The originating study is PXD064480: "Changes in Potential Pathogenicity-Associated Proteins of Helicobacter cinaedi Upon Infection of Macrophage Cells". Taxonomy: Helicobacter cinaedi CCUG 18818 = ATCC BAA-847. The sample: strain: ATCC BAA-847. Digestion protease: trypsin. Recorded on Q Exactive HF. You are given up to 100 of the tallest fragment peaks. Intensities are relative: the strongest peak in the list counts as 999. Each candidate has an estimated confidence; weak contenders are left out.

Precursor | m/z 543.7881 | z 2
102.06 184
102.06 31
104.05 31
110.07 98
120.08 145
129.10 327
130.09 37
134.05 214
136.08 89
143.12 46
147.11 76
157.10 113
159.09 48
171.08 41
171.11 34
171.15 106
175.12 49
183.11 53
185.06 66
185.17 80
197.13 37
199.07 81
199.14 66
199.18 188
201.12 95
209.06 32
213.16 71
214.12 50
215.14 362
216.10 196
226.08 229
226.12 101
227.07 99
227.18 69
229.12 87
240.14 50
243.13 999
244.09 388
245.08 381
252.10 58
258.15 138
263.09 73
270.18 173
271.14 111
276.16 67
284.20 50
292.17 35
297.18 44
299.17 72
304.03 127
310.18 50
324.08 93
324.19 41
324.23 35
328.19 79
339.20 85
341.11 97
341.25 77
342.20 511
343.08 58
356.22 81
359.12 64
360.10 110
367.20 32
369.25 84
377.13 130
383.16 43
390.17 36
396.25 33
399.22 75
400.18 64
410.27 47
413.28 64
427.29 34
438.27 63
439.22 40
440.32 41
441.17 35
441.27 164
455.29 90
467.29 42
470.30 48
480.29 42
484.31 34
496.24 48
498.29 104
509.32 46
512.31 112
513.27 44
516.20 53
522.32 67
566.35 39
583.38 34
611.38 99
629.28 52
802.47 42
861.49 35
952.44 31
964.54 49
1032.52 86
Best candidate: LEVVLGVNED
Estimated confidence: very high
PTMs: none
Calculated mass: 1085.5605 Da
Precursor mass error: +1.1 ppm
Share of listed intensity explained: 40%
From protein: Chemotaxis protein CheY (cheY, A0AAI8MKZ0)
Residues: 116-125
Taxon: Helicobacter cinaedi
Labelled peaks:
  134.05 y1
  263.09 y2
  377.13 y3
  243.13 b2
  342.20 b3
  441.27 b4
  611.38 b6
  245.08 y2-H2O
  359.12 y3-H2O
  360.10 y3-NH3
  516.20 y5-NH3
  629.28 y6-NH3
  324.19 b3-H2O
  215.14 a2
  583.38 a6
  270.18 internal-VLG
  271.14 internal-GVN
  310.18 internal-EVV-H2O
  328.19 internal-EVV
  369.25 internal-VVLG
  400.18 internal-GVNE
  102.06 E immonium